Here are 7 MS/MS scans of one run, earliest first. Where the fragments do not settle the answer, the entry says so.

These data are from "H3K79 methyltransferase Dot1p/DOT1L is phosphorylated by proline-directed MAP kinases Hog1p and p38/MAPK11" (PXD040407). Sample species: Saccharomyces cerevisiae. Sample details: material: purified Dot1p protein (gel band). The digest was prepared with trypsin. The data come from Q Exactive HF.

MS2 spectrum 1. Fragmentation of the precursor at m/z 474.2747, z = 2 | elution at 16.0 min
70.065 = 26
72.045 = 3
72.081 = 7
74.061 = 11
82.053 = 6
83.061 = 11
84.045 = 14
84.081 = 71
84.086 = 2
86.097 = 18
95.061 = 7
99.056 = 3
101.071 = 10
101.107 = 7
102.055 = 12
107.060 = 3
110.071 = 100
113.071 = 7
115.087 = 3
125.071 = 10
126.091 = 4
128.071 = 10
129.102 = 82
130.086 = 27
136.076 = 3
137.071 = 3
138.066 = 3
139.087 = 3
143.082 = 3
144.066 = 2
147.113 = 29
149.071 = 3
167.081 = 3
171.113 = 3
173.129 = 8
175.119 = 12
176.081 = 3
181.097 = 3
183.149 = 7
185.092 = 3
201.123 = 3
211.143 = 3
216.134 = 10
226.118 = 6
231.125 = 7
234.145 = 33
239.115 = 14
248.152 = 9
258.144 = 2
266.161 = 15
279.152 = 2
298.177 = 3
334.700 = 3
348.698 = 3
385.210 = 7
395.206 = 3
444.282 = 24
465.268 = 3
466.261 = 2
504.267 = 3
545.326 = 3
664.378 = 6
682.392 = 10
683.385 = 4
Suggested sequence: unidentified

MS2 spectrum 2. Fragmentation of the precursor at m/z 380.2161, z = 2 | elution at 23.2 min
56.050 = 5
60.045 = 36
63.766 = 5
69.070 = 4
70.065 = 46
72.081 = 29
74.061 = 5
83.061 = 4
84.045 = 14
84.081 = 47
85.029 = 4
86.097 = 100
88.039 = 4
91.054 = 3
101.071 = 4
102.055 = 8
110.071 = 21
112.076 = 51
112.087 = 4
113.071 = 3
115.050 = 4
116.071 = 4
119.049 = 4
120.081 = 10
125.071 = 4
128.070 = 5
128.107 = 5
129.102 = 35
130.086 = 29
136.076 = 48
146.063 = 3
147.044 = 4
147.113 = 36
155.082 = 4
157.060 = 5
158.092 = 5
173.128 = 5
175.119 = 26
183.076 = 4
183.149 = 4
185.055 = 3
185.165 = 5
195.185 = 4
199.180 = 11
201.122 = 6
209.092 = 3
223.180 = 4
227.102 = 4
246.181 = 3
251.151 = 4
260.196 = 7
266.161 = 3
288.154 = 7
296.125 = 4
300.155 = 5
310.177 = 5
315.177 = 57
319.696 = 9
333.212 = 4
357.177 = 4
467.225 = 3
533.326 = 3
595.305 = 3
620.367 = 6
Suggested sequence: [+42.0106]-PSSISVK [0.75]
Annotation: 147.113 y1; 246.181 y2; 333.212 y3; 533.326 y5; 620.367 y6; 227.102 b2; 129.102 y1-H2O; 130.086 y1-NH3; 209.092 b2-H2O; 296.125 b3-H2O; 595.305 b6-H2O; 112.076 a1; 288.154 int. SSI; 60.045 S immonium; 70.065 P immonium; 72.081 V immonium; 84.081 K-NH3 immonium; 86.097 L/I immonium

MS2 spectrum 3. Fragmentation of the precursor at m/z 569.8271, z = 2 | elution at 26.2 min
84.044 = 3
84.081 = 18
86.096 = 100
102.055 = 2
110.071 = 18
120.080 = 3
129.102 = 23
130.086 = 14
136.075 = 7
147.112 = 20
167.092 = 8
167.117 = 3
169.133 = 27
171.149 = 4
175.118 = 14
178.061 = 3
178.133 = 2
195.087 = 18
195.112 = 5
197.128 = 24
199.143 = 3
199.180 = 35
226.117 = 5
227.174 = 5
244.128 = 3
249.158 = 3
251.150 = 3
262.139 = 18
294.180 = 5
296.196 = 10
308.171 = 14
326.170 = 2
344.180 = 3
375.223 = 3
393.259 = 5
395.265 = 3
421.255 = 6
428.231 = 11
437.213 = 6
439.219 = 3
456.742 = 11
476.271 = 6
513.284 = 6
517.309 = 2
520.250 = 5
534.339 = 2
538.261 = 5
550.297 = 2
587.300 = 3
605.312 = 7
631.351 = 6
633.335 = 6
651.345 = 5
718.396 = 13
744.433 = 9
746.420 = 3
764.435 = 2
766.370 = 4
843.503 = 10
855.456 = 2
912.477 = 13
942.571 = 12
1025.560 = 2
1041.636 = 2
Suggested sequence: not identified

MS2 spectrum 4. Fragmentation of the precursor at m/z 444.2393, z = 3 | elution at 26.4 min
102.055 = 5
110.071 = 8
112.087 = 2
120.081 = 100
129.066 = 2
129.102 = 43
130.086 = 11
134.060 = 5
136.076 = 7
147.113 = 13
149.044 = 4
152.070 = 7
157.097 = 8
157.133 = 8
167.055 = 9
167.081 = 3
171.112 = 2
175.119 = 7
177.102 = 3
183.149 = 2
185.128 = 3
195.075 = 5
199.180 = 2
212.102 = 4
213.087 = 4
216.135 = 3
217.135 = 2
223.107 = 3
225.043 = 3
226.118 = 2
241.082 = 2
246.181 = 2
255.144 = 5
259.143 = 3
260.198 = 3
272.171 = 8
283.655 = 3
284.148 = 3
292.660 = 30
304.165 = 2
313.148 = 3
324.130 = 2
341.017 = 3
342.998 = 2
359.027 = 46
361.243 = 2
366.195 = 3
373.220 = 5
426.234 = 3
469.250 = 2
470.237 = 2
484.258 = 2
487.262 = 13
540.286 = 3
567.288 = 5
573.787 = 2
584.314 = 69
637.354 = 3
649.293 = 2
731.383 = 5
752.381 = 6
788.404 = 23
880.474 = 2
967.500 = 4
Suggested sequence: unidentified

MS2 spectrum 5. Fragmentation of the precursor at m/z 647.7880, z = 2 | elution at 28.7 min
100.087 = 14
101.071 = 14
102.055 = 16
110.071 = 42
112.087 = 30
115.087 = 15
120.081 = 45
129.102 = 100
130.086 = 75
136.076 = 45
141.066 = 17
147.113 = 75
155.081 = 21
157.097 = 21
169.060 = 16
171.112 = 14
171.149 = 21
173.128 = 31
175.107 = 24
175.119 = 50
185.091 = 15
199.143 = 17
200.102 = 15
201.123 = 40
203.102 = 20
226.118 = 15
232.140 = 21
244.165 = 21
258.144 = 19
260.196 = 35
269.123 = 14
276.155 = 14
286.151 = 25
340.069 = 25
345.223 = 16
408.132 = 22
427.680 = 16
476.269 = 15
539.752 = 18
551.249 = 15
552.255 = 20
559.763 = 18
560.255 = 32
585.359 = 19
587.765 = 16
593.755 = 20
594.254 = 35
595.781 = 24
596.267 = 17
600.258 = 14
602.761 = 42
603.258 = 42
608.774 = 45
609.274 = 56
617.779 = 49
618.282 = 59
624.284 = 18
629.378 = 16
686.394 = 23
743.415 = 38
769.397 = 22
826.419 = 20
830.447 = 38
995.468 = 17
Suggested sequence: no peptide assigned

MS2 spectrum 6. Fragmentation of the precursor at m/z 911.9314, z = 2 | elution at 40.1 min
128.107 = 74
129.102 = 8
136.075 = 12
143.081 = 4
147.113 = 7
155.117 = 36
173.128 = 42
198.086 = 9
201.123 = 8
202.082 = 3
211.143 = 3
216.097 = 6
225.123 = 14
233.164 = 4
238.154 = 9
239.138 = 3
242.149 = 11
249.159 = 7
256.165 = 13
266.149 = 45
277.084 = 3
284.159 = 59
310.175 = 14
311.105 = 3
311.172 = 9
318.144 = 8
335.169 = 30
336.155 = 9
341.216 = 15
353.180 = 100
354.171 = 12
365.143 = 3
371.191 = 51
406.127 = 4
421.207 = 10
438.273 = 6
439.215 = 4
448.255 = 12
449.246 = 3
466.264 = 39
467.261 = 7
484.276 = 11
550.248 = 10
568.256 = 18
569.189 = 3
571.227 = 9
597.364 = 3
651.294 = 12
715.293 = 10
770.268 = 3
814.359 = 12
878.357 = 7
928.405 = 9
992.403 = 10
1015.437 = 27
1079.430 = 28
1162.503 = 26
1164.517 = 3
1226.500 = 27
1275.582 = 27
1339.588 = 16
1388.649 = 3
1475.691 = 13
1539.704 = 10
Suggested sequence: no reliable match

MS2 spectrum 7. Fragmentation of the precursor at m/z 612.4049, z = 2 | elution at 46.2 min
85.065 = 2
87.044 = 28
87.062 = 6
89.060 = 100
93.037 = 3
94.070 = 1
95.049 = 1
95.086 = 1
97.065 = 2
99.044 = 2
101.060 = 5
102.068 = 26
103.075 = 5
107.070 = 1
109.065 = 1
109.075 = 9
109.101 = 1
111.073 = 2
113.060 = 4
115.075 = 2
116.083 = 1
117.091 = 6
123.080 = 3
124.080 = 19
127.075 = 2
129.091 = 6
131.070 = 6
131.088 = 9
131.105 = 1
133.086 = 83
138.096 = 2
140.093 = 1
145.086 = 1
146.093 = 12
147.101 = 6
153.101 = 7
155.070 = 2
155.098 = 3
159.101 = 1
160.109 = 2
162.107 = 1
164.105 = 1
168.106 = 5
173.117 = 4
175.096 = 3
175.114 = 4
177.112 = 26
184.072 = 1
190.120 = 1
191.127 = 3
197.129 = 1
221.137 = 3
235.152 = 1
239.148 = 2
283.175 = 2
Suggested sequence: not identified